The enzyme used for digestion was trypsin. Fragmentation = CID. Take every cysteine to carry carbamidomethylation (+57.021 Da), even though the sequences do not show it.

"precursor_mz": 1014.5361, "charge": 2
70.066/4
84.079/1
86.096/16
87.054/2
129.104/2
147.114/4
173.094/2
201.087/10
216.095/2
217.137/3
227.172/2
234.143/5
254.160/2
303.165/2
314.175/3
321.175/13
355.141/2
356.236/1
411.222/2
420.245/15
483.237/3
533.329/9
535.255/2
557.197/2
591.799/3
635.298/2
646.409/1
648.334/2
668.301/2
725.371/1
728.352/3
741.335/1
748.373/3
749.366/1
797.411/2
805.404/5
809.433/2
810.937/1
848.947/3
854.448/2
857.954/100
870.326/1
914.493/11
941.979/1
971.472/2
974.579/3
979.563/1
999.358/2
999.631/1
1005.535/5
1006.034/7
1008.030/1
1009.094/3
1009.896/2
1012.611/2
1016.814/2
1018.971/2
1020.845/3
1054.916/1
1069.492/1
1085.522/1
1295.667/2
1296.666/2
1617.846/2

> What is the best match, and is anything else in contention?
AEIPPCKEETNLIIVSSK (99%)

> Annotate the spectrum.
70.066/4 immonium P
84.079/1 ?
86.096/16 immonium L/I
87.054/2 immonium N
129.104/2 ?
147.114/4 y1
173.094/2 a2
201.087/10 b2
216.095/2 int TN
217.137/3 ?
227.172/2 int LI
234.143/5 y2
254.160/2 ?
303.165/2 y3-H2O
314.175/3 b3
321.175/13 y3
355.141/2 int PPC
356.236/1 ?
411.222/2 b4
420.245/15 y4
483.237/3 int PPCK
533.329/9 y5
535.255/2 ?
557.197/2 ?
591.799/3 ?
635.298/2 b11(2+)
646.409/1 y6
648.334/2 ?
668.301/2 b6
725.371/1 ?
728.352/3 ?
741.335/1 ?
748.373/3 b13(2+)
749.366/1 ?
797.411/2 ?
805.404/5 ?
809.433/2 y14(2+)
810.937/1 ?
848.947/3 y15-H2O(2+)
854.448/2 b15(2+)
857.954/100 y15(2+)
870.326/1 ?
914.493/11 y16(2+)
941.979/1 ?
971.472/2 ?
974.579/3 y9
979.563/1 ?
999.358/2 ?
999.631/1 ?
1005.535/5 parent-H2O(2+)
1006.034/7 parent-NH3(2+)
1008.030/1 ?
1009.094/3 ?
1009.896/2 ?
1012.611/2 ?
1016.814/2 ?
1018.971/2 ?
1020.845/3 ?
1054.916/1 ?
1069.492/1 ?
1085.522/1 ?
1295.667/2 ?
1296.666/2 ?
1617.846/2 y14